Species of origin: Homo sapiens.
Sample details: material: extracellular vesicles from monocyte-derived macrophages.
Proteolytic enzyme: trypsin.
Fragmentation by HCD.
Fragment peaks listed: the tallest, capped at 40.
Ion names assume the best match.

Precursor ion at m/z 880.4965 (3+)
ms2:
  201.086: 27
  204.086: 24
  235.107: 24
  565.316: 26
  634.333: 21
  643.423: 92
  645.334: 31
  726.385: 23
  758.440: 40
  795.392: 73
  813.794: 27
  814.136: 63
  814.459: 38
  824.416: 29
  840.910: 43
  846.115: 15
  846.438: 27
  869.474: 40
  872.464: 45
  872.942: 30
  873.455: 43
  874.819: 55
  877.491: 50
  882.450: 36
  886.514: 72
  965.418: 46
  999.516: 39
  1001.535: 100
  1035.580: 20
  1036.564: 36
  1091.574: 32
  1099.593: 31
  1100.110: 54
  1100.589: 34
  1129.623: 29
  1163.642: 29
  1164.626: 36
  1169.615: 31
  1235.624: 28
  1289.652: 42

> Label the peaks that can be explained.
643.423: y6
758.440: y7
886.514: y8
1001.535: y9
1129.623: y10
565.316: y10++
1289.652: y11
645.334: y11++
872.464: y15++
1035.580: y18++
1099.593: y19++
1163.642: y20++
813.794: y21+++
201.086: b2
877.491: b15++
1091.574: b19++
869.474: y8-NH3
874.819: precursor-NH3+++
814.136: y21+++ iso1

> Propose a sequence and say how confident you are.
AEIKQGIREVILC[+57.0215]KDQDGKIGLR
Match probability: 99%